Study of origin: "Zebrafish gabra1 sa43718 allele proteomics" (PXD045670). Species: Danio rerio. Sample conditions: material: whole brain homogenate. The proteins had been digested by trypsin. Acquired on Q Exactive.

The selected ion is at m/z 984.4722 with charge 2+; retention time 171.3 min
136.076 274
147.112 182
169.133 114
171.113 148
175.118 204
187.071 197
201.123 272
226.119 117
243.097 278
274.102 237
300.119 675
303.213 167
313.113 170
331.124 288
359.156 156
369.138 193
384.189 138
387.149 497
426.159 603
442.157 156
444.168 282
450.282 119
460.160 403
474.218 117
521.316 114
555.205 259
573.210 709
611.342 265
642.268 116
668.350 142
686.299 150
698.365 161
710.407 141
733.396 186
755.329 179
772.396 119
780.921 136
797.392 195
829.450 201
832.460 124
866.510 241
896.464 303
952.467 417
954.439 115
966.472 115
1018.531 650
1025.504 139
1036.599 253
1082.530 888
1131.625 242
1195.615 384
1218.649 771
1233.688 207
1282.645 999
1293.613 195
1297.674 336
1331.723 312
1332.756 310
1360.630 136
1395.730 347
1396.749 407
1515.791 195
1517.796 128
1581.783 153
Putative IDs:
* [Acetyl]-AEGSGEISLGEVEM[Oxidation]AFRK (99%)
PTMs: acetylation on the N-terminus and oxidation on M14 | Elemental formula: C83H134N22O31S | Calculated monoisotopic mass: 1966.9306 Da | Explained intensity: 69% | Backbone bonds with an ion: 16 of 17 | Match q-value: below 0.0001 | Protein match: Tubulin polymerization-promoting protein family member 2 (tppp2, E7FA56) | Location: 2-19
Annotation: 147.112 y(1)+, 171.113 int LG, 187.071 int EG, 201.123 int IS, 243.097 b(2)+, 274.102 int EGS, 300.119 b(3)+, 303.213 y(2)+, 331.124 int EGSG, 359.156 a(4)+, 369.138 b(4)-H2O+, 387.149 b(4)+, 426.159 b(5)-H2O+, 444.168 b(5)+, 450.282 y(3)+, 521.316 y(4)+, 555.205 b(6)-H2O+, 573.210 b(6)+, 668.350 y(5)+, 686.299 b(7)+, 698.365 y(12)++, 733.396 y(6)-CH4SO+, 755.329 b(8)-H2O+, 797.392 y(6)+, 832.460 y(7)-CH4SO+, 896.464 y(7)+, 952.467 parent-CH4SO++, 1018.531 y(9)-CH4SO+, 1025.504 y(8)+, 1082.530 y(9)+, 1195.615 y(10)+, 1218.649 y(11)-CH4SO+, 1282.645 y(11)+, 1331.723 y(12)-CH4SO+, 1395.730 y(12)+, 1517.796 y(14)-CH4SO+, 1581.783 y(14)+